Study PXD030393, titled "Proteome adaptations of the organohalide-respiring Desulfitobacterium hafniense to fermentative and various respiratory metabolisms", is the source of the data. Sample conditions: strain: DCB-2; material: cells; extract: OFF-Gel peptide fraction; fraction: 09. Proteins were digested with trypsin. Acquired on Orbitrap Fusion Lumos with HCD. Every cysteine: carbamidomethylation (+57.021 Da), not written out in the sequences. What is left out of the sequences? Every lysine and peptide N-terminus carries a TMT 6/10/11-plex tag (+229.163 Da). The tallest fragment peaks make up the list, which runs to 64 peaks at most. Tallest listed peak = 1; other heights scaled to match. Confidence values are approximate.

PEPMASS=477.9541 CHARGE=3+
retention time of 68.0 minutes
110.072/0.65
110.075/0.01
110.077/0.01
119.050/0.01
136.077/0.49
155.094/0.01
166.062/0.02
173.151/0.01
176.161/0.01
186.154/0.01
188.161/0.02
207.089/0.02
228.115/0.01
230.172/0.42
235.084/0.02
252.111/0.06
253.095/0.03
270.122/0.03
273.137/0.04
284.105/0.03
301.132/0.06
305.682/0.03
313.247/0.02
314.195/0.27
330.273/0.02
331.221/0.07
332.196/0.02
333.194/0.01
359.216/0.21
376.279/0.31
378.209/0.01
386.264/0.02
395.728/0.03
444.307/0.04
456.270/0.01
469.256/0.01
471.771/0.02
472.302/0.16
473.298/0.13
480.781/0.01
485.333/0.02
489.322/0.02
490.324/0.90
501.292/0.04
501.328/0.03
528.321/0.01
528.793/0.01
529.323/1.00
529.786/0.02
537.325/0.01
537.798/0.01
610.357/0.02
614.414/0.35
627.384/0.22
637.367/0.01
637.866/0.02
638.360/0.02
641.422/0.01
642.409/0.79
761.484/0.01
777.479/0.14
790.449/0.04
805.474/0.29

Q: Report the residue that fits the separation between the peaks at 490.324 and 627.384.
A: That is a gap of 137.060, so it matches histidine (H) (residue mass 137.059).

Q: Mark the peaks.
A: 110.072 (imm(H)) | 136.077 (imm(Y)) | 230.172 (intact tag) | 252.111 (HN internal) | 273.137 (YH-CO internal) | 301.132 (YH internal) | 305.682 (y3-NH3²⁺) | 314.195 (y3²⁺) | 331.221 (a1) | 359.216 (b1) | 376.279 (y1) | 395.728 (y4²⁺) | 444.307 (a2) | 471.771 (b6²⁺) | 472.302 (b2) | 473.298 (y2-NH3) | 480.781 (y6²⁺) | 490.324 (y2) | 501.328 (a3) | 528.793 (b7²⁺) | 529.323 (b3) | 537.325 (y7²⁺) | 610.357 (y3-NH3) | 614.414 (a4) | 627.384 (y3) | 642.409 (b4) | 777.479 (a5) | 790.449 (y4) | 805.474 (b5)

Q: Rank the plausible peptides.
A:
- ELGLYHNK, very strong

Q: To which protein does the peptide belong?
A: Endonuclease III (nth, B8G019), residues 76 to 83.

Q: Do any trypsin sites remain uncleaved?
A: No site was missed.

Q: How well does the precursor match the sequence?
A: Expected m/z 477.9502; deviation +8.2 ppm.